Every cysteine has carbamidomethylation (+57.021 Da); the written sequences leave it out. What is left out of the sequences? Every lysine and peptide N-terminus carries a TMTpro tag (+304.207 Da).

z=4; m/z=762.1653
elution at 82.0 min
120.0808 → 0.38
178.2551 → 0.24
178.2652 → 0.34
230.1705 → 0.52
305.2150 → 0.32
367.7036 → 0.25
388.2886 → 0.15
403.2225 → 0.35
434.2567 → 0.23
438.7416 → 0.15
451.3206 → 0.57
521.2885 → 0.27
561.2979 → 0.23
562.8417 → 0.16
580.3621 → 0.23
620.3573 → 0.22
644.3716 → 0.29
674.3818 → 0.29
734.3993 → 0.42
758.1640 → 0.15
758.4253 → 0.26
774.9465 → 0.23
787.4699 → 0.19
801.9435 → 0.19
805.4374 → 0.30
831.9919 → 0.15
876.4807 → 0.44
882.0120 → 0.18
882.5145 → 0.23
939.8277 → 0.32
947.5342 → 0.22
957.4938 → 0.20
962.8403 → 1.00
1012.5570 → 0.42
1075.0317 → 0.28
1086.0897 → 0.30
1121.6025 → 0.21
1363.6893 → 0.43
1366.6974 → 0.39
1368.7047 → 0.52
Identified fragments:
  451.3206 y1 +K
  580.3621 y2 +E
  774.9465 y8²⁺
  882.0120 y10²⁺ +TL
  947.5342 y11²⁺ +M
  434.2567 b1 +E
  521.2885 b2 +S
  620.3573 b3 +V
  734.3993 b4 +N
  805.4374 b5 +A
  876.4807 b6 +A
  120.0808 imm(F)
  305.2150 cleaved tag
  882.5145 y10²⁺ M+1
Proposed sequence: ESVNAAFEMTLTEGNKLEK and a sodium ion in place of a proton (+21.982 Da), position not fixed by the fragments
Match probability: 0.90
From protein: Enoyl-CoA hydratase, mitochondrial (Echs1, Q8BH95) | Residues: 242-260 | Observed mass: 3044.632 Da

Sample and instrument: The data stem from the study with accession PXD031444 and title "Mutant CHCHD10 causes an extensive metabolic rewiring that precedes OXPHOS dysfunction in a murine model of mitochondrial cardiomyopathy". Species: Mus musculus. Recorded for this sample: material: heart. Proteolysis was carried out with trypsin. Peptides were fragmented with HCD and the spectra were recorded on Orbitrap Fusion Lumos.